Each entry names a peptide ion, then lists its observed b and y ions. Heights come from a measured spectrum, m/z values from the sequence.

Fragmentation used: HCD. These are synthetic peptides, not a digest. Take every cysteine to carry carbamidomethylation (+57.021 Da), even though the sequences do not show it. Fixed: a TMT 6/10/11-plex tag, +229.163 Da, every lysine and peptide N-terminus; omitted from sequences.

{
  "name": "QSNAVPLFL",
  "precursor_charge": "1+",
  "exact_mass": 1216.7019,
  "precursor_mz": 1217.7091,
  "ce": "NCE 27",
  "peakList": [[358.229, 0.04, "b1"], [445.261, 0.02, "b2"], [489.307, 0.04, "y4"], [559.304, 0.04, "b3"], [630.341, 0.23, "b4"], [729.409, 1.00, "b5"], [826.462, 0.01, "b6"], [939.546, 0.08, "b7"], [1086.615, 0.08, "b8"]]
}

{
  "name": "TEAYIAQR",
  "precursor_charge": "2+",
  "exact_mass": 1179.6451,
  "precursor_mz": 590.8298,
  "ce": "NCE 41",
  "peakList": [[175.119, 0.42, "y1"], [303.178, 0.05, "y2"], [331.218, 0.09, "b1"], [374.215, 0.07, "y3"], [460.260, 0.24, "b2"], [487.299, 0.06, "y4"], [531.298, 0.63, "b3"], [650.362, 0.08, "y5"], [694.361, 1.00, "b4"], [721.399, 0.26, "y6"], [807.445, 0.31, "b5"], [850.442, 0.14, "y7"], [878.482, 0.13, "b6"]]
}

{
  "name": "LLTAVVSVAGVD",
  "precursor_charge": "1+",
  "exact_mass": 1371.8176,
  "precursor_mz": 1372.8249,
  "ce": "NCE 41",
  "peakList": [[343.254, 0.76, "b1"], [456.338, 0.56, "b2"], [557.386, 0.86, "b3"], [628.423, 1.00, "b4"], [727.492, 0.48, "b5"], [826.560, 0.21, "b6"], [913.592, 0.10, "b7"]]
}

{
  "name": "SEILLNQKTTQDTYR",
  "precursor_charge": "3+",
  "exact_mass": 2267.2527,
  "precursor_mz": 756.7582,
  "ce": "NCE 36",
  "peakList": [[175.119, 0.47, "y1"], [317.202, 0.17, "b1"], [338.182, 0.10, "y2"], [439.230, 1.00, "y3"], [446.245, 0.50, "b2"], [554.257, 0.10, "y4"], [559.329, 0.50, "b3"], [621.338, 0.07, "y8++"], [672.413, 0.57, "b4"], [682.315, 0.07, "y5"], [685.367, 0.07, "y9++"], [692.932, 0.27, "b8++"], [743.456, 0.13, "b9++"], [783.363, 0.13, "y6"], [785.497, 0.30, "b5"], [793.980, 0.10, "b10++"], [798.931, 0.13, "y11++"], [855.473, 0.13, "y12++"], [858.009, 0.10, "b11++"], [884.411, 0.23, "y7"], [899.540, 0.13, "b6"], [912.015, 0.13, "y13++"], [915.522, 0.73, "b12++"], [966.046, 0.10, "b13++"], [976.536, 0.10, "y14++"], [1027.599, 0.10, "b7"], [1047.578, 0.33, "b14++"], [1241.669, 0.07, "y8"], [1369.727, 0.03, "y9"], [1483.770, 0.10, "y10"], [1596.854, 0.03, "y11"]]
}

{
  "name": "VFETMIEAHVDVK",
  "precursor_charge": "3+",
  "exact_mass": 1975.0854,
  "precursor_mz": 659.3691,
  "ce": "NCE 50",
  "peakList": [[329.239, 0.77, "b1"], [376.276, 0.52, "y1"], [413.753, 0.01, "y5++"], [475.344, 0.47, "y2"], [476.307, 0.38, "b2"], [590.371, 0.27, "y3"], [605.350, 0.88, "b3"], [689.440, 0.15, "y4"], [706.397, 1.00, "b4"], [826.498, 0.02, "y5"], [837.438, 0.49, "b5"], [950.522, 0.11, "b6"], [1079.564, 0.07, "b7"]]
}